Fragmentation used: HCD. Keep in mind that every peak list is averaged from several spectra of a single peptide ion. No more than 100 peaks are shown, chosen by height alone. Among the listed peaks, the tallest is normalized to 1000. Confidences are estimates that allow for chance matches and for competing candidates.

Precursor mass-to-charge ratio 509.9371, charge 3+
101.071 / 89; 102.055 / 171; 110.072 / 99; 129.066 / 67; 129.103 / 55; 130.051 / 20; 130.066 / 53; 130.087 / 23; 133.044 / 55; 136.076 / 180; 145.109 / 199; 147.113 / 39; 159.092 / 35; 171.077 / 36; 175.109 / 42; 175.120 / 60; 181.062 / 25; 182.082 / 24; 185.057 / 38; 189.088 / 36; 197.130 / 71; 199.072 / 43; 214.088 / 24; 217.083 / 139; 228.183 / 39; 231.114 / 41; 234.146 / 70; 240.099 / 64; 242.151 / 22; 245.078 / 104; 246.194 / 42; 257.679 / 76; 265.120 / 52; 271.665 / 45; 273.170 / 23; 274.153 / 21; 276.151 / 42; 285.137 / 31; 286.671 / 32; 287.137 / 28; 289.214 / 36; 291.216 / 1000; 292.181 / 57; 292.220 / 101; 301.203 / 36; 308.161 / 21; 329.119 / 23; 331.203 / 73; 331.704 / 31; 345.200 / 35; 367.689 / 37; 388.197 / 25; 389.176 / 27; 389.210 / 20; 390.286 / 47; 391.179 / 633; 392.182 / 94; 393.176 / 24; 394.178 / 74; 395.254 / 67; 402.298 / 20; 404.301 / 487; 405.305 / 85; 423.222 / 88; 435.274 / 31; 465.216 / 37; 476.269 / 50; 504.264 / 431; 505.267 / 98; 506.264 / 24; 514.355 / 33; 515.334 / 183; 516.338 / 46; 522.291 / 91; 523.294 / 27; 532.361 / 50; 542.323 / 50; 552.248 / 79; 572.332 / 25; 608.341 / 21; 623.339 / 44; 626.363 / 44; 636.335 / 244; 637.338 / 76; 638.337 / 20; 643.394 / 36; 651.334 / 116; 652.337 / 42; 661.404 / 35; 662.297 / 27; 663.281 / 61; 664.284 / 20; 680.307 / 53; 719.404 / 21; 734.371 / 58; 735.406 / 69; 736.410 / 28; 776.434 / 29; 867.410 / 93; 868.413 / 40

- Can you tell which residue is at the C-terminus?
  K (lysine).

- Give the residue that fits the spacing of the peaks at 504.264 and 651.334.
  It works out to 147.070, which fits phenylalanine (F) (residue mass 147.068).

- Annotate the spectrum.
  291.216 y1, 404.301 y2, 532.361 y3, 661.404 y4, 331.203 y4^2, 776.434 y5, 276.151 b1, 391.179 b2, 504.264 b3, 651.334 b4, 867.410 b6, 514.355 y3-18, 515.334 y3-17, 643.394 y4-18, 734.371 b5-18, 476.269 a3, 623.339 a4, 189.088 int. TD-28, 199.072 int. TD-18, 217.083 int. TD, 242.151 int. QL, 245.078 int. DE, 101.071 imm(Q), 102.055 imm(E), 145.109 whole tag, 292.220 y1 isotope, 331.704 y4^2 isotope, 392.182 b2 isotope, 405.305 y2 isotope, 505.267 b3 isotope, 506.264 b3 2nd isotope, 516.338 y3-17 isotope, 652.337 b4 isotope, 868.413 b6 isotope

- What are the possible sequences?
  (itraq4)-MDIFTDEQLK(itraq4)
Reliability: 99%